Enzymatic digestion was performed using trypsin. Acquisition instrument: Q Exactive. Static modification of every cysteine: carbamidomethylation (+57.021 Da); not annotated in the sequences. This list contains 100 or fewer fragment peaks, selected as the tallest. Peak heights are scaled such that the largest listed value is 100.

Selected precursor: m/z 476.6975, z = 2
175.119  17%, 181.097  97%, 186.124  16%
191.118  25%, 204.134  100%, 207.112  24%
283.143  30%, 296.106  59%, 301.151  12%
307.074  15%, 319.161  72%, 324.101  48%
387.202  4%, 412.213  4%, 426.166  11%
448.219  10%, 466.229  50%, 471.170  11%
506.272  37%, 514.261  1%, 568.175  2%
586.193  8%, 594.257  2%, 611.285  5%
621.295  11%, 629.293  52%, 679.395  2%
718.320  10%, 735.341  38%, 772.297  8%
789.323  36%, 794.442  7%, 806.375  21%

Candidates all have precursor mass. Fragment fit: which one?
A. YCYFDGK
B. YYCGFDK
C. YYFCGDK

Answer: A
Count the b and y ions that match: 6 for A, 2 for B and 2 for C.

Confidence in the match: 0.99
Peak identities:
ion	m/z
y(2)	204.13
y(3)	319.16
y(4)	466.23
y(5)	629.29
y(6)	789.32
b(2)	324.10
y(2)-H2O	186.12
y(3)-H2O	301.15
y(4)-H2O	448.22
y(5)-H2O	611.29
y(6)-NH3	772.30
a(2)	296.11
internal YFD	426.17
internal CYF	471.17
internal CYFD	586.19